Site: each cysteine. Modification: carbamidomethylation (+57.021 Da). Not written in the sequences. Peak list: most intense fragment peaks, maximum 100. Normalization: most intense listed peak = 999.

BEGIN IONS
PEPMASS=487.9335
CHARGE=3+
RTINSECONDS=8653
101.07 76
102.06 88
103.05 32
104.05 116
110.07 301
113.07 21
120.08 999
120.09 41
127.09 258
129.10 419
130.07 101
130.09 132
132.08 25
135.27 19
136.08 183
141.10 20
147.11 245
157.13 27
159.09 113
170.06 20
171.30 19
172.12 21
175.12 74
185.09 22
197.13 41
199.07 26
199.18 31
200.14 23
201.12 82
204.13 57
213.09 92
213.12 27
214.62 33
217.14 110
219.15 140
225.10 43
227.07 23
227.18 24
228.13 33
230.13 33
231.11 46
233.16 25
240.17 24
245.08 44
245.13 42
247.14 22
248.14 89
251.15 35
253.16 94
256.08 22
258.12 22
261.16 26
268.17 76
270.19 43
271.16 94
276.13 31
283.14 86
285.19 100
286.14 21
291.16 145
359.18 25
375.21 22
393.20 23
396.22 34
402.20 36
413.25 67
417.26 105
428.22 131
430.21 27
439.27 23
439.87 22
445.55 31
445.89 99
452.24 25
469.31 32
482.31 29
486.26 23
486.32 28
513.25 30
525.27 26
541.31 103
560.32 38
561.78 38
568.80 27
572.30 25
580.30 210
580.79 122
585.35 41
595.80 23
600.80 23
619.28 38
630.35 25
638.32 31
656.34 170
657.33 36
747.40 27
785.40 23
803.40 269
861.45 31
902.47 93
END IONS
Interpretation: [+43.0058]-LKQFVFDLHSGK - 99%
PTMs: carbamylation on the N-terminus
Molecular formula: C68H104N18O18
Mass error: +0.7 ppm
Organism: Homo sapiens
What each peak is: 101.07 -> immonium Q; 110.07 -> immonium H; 120.08 -> immonium F; 129.10 -> a1+; 130.09 -> y1-NH3+; 147.11 -> y1+; 204.13 -> y2+; 214.62 -> y4++; 219.15 -> internal FV-CO; 225.10 -> internal HS; 247.14 -> internal FV; 248.14 -> internal QF-CO; 251.15 -> internal LH; 268.17 -> b2-NH3+; 271.16 -> y5++; 276.13 -> internal QF; 285.19 -> b2+; 291.16 -> y3+; 393.20 -> y7-H2O++; 396.22 -> b3-NH3+; 402.20 -> y7++; 413.25 -> b3+; 428.22 -> y4+; 452.24 -> b7-H2O++; 513.25 -> internal FDLH; 525.27 -> y9++; 541.31 -> y5+; 560.32 -> b4+; 580.30 -> y10-H2O++; 580.79 -> y10-NH3++; 638.32 -> y6-H2O+; 656.34 -> y6+; 785.40 -> y7-H2O+; 803.40 -> y7+; 902.47 -> y8+

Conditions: Biological source: Homo sapiens. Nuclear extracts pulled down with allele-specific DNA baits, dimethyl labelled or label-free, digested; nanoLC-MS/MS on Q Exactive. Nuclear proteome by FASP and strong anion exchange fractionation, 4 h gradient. Conditions of this sample: strain: LoVo. Proteolysis: trypsin. The spectra were recorded with HCD fragmentation.